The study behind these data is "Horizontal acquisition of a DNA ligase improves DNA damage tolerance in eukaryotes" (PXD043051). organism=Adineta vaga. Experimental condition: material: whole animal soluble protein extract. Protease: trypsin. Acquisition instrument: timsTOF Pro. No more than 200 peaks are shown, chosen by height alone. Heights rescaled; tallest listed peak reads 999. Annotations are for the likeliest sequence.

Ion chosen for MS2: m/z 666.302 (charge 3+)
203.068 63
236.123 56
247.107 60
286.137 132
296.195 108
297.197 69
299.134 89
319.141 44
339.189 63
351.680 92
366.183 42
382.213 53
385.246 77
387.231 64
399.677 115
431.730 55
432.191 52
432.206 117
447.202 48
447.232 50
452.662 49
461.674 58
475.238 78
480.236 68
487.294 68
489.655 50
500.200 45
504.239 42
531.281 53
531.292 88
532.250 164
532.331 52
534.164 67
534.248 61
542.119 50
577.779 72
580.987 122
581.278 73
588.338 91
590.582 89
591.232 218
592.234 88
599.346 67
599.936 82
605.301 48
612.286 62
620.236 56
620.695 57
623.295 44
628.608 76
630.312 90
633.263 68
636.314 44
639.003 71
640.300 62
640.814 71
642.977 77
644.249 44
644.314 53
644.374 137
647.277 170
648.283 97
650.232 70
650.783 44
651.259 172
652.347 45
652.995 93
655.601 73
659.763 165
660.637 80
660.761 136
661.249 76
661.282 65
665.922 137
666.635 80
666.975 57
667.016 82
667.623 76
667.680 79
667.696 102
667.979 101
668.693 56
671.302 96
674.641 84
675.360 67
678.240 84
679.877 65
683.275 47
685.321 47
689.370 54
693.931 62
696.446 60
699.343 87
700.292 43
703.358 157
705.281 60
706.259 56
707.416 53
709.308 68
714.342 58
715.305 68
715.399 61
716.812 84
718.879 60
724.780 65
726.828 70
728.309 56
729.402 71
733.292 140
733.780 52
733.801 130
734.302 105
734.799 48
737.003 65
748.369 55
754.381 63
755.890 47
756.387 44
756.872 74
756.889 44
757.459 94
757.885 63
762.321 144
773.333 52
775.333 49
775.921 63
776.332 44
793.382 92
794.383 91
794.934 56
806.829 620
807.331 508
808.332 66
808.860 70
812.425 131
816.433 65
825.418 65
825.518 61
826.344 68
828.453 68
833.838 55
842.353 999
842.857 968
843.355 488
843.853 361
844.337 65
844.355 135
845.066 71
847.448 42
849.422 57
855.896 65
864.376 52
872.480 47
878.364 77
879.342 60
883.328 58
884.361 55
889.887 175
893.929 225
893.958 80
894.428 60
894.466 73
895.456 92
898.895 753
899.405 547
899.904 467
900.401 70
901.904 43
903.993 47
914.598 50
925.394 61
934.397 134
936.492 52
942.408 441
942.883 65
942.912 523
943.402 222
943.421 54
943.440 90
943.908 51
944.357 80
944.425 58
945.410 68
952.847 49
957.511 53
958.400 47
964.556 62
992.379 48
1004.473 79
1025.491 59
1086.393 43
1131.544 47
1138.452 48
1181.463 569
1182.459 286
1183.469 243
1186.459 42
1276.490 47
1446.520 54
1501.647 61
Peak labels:
* 532.250 = y6
* 647.277 = y7 +D
* 1181.463 = y11
* 591.232 = y11^2
* 659.763 = y12^2 +H
* 733.292 = y13^2 +F
* 806.829 = y14^2 +F
* 842.353 = y15^2 +A
* 898.895 = y16^2 +I
* 942.408 = y17^2 +S
* 628.608 = y17^3
* 385.246 = b4
* 816.433 = b7 +FFH
* 452.662 = y9-NH3^2
* 651.259 = y12-NH3^2
* 724.780 = y13-NH3^2
* 833.838 = y15-NH3^2
* 889.887 = y16-H2O^2
* 296.195 = b3-H2O
* 660.637 = precursor-NH3^3
* 366.183 = internal-AFF
* 648.283 = y7 M+1
* 807.331 = y14^2 M+1
* 842.857 = y15^2 M+1
* 843.355 = y15^2 M+2
* 843.853 = y15^2 M+3
* 899.405 = y16^2 M+1
* 899.904 = y16^2 M+2
* 900.401 = y16^2 M+3
* 942.912 = y17^2 M+1
* 943.421 = y17^2 M+2
* 1182.459 = y11 M+1
* 1183.469 = y11 M+2
Peptide: LSIAFFHPYC(cam)NDGGGGER
Match probability: 99%
Theoretical neutral mass: 1995.8897 Da | Explained intensity: 45% | Bonds covered: 9 of 17